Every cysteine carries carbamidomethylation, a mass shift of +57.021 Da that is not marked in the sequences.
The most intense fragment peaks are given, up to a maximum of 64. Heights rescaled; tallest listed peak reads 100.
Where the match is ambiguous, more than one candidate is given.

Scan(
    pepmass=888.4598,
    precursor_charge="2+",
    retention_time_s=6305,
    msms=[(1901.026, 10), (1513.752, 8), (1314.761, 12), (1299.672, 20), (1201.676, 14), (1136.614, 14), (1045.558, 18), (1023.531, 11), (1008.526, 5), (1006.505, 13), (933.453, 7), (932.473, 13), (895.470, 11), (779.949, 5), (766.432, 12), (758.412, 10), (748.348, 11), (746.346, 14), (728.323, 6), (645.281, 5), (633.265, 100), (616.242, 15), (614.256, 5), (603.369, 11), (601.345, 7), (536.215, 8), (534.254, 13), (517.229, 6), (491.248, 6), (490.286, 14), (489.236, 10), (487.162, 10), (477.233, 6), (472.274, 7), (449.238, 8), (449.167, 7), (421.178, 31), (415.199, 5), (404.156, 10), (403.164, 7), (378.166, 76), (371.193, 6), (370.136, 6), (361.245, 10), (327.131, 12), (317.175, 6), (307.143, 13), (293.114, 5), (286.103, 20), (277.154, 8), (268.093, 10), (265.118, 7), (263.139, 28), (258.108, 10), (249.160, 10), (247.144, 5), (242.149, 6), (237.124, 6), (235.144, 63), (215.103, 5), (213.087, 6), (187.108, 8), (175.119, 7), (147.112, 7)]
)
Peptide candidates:
1. YVDVYLQEYIETLK [99%]
Formula: C84H126N16O26; Monoisotopic mass: 1774.9029 Da; Intensity explained: 41%; Precursor neutral mass: 1774.905 Da; Residues whose order the peaks leave open: Y1-V2, T12-L13
Peak annotations: y1 147.112, a2 235.144, b2 263.139, y3 361.245, int LQE 371.193, b3 378.166, a4 449.238, y4-H2O 472.274, b4 477.233, y4 490.286, int DVYL 491.248, int YLQE 534.254, y5 603.369, y6 766.432, y7 895.470, y8-NH3 1006.505, y8 1023.531, y9 1136.614, y10 1299.672, y12 1513.752

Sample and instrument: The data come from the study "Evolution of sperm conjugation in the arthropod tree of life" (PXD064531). Sample conditions: organism: Cuerna striata; material: spermatostyles (pooled from several males); extract: SDS-PAGE gel slice, in-gel tryptic digest; fraction: gel slice 2. The digest was prepared with trypsin. Instrument | Orbitrap Fusion Lumos.